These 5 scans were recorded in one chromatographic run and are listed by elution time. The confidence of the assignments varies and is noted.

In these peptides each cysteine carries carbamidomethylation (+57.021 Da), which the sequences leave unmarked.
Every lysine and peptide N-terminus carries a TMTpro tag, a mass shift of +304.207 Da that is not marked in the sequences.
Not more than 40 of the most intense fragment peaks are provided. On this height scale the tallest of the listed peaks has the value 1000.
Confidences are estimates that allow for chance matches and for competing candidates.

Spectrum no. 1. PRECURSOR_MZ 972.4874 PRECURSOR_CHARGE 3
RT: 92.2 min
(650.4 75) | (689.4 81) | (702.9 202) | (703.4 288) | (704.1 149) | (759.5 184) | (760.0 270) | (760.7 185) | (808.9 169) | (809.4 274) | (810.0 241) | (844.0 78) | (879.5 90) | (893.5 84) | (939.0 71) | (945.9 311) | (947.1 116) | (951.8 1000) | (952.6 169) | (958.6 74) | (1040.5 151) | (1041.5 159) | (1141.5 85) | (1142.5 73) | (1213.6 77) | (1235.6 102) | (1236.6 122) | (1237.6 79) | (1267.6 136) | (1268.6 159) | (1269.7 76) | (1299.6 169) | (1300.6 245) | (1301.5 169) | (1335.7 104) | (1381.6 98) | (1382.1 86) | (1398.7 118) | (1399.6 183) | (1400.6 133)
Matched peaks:
* 893.5 = y8+
* 1141.5 = y10+
* 1299.6 = y12+
* 1398.7 = y13+
* 1267.6 = b9+
* 702.9 = b10++
* 759.5 = b11++
* 808.9 = b12++
* 1381.6 = y13-NH3+
* 1040.5 = b7+ or y9+
* 1142.5 = y10+ isotope
Call: TTPTYGDLNHLVSATM(ox)SGVTTCLR (highly likely)

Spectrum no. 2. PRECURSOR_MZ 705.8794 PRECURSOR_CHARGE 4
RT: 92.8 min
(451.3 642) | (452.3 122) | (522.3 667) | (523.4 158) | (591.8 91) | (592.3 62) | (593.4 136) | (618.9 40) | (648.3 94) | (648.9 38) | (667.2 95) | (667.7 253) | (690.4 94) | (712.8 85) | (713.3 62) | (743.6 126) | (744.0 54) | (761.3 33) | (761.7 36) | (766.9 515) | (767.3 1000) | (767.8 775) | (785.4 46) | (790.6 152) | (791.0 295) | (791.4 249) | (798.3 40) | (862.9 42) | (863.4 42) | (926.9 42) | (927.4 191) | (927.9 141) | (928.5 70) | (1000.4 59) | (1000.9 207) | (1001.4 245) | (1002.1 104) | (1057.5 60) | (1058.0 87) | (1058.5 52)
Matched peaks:
* 451.3 = y1+
* 522.3 = y2+
* 593.4 = y3+
* 926.9 = y14++
* 591.8 = b8++
* 648.3 = b9++
* 712.8 = b10++
* 798.3 = b12++
* 862.9 = b13++
* 927.9 = b14++
* 1001.4 = b15++
* 1058.0 = b16++
* 452.3 = y1+ isotope
* 523.4 = y2+ isotope
Call: LGEHNIDVLEGNEQ(deam)FINAAK (about even); LGEHNIDVLEGN(deam)EQFINAAK (less likely); LGEHN(deam)IDVLEGNEQFINAAK (less likely)

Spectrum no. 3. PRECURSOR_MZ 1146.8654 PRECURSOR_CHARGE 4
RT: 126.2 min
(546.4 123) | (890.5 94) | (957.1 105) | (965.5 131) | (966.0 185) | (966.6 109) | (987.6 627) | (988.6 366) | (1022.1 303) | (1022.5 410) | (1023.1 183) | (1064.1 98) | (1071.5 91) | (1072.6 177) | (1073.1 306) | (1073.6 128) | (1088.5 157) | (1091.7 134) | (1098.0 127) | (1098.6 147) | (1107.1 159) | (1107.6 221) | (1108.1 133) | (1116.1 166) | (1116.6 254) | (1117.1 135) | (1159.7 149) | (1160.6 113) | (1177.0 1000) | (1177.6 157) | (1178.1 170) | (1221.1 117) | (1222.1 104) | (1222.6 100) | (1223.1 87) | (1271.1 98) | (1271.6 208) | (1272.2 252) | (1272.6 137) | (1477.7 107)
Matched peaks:
* 890.5 = y5+
* 987.6 = y6+
* 1088.5 = y7+
* 1159.7 = y8+
* 1177.0 = y19++
* 1221.1 = y20++
* 1271.1 = y21++
* 546.4 = b2+
* 1091.7 = b4+
* 965.5 = b11++
* 1022.5 = b12++
* 1073.1 = b13++
* 1116.1 = b14++
* 1222.6 = b16++
* 1071.5 = y7-NH3+ or y17++
* 988.6 = y6+ isotope
* 1160.6 = y8+ isotope
Call: IQLKPEQFSSYLTSPDVGFSSYELVATPHNTSK with an M+1 precursor (highly likely)

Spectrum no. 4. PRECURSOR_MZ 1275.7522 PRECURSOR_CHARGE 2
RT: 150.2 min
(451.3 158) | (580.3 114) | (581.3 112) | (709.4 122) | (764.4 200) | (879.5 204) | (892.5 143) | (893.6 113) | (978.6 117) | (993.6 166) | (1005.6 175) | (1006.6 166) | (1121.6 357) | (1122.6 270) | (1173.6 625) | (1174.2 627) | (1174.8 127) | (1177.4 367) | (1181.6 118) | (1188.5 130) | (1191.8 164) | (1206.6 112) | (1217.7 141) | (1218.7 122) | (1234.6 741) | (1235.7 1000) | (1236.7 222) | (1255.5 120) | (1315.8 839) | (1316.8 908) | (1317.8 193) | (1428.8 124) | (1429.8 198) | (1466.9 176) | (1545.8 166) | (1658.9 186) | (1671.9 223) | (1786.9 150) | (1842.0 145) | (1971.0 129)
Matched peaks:
* 451.3 = y1+
* 580.3 = y2+
* 764.4 = y4+
* 892.5 = y5+
* 1005.6 = y6+
* 1315.8 = y9+
* 1428.8 = y10+
* 1671.9 = y12+
* 1842.0 = y14+
* 709.4 = b3+
* 879.5 = b5+
* 993.6 = b6+
* 1122.6 = b7+
* 1235.7 = b8+
* 1545.8 = b11+
* 1658.9 = b12+
* 1786.9 = b13+
* 1971.0 = b15+
* 1217.7 = b8-H2O+
* 1429.8 = b10-NH3+
* 1236.7 = b8+ isotope
Call: LYQGINQ(deam)LPNVIQALEK (about even); LYQGINQLPN(deam)VIQALEK (less likely); LYQGIN(deam)QLPNVIQALEK (less likely); LYQGINQLPNVIQALEK with an M+1 precursor (less likely)

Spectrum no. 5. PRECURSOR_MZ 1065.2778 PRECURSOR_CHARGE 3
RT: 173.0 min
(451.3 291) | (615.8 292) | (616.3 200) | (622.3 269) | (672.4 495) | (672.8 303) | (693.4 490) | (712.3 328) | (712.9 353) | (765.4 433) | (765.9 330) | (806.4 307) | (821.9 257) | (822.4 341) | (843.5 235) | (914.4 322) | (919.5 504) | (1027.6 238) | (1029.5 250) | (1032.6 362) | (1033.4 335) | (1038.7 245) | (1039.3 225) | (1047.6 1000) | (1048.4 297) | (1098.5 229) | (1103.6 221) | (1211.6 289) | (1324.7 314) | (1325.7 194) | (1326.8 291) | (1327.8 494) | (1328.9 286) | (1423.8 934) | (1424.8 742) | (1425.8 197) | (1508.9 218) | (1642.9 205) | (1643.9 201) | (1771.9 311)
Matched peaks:
* 451.3 = y1+
* 1326.8 = y9+
* 1423.8 = y10+
* 712.3 = y10++
* 1039.3 = y16++
* 693.4 = b4+
* 615.8 = b9++
* 765.4 = b12++
* 1642.9 = b13+
* 822.4 = b13++
* 1424.8 = y10+ isotope
* 1643.9 = b13+ isotope
Call: STSLPVLDLIDAIQPGSINYDLLK (highly likely)

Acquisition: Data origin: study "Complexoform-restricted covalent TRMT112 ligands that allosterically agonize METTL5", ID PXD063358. Origin (species): Homo sapiens. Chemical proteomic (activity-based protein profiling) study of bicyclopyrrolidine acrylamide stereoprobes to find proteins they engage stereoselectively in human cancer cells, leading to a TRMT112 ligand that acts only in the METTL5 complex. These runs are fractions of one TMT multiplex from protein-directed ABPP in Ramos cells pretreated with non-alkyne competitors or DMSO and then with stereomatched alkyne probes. Conditions of this sample: strain: Ramos; material: cells; extract: streptavidin enrichment of probe-labelled proteins (protein-directed ABPP); method: TMT multiplex, MS3, Orbitrap; multiplexed conditions: DMSO or competitors FWG-1A, FWG-1B, FWG-2A, FWG-2B (50 µM, 3 h) followed by alkyne probes FWG-3A, FWG-3B, FWG-4A, FWG-4B (10 µM, 1 h); fraction: 10. Peptides were generated by digestion with trypsin. Precursor fragmentation: CID. Fragments were measured at unit resolution, so match them within 0.5 m/z.